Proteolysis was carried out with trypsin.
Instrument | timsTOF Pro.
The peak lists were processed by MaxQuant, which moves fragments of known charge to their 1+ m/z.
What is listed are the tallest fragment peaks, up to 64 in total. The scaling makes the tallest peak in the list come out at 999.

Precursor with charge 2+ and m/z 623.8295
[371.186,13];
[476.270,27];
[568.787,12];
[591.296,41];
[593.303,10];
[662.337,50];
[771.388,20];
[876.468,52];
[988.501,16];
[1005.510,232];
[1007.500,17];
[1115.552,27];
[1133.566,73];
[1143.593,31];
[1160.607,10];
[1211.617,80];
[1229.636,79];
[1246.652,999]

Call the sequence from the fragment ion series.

A neutral mass of 1245.644 Da follows from the precursor at m/z 623.8295 with charge 2+.

y series, C-terminal residue first, counted from water plus a proton (19.018):
y ion 476.270: +457.252 = a gap, left open
y ion 591.296: +115.026 = D
y ion 662.337: +71.041 = A
y ion 876.468: +214.131 = possibly L/I + T (order not shown)
y ion 1005.510: +129.042 = E
y ion 1133.566: +128.056 = Q
Last y ion to MH+: 113.09 = L/I

In the b series, reading runs from the N-terminus and begins at a proton (1.007):
b ion 371.186: +370.179 = a gap, left open
b ion 771.388: +400.202 = a gap, left open
From the last b ion to the whole peptide (MH+ - H2O): 457.25 = a gap, left open

Result: LQE[214.131]AD[457.252], incomplete where a mass is shown. Each L may be isoleucine.

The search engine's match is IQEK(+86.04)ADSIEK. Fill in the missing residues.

214.131: K(+86.04), 214.132 by calculation
457.252: SIEK, 457.254 by calculation
Whole peptide: calculated 1245.645 Da, measured 1245.644.

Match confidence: fairly confident
Annotated peaks: b3 at 371.186; y4 at 476.270; y5 at 591.296; y6 at 662.337; b6 at 771.388; y7 at 876.468; y8 at 1005.510; y9-H2O at 1115.552; y9 at 1133.566; precursor at 1246.652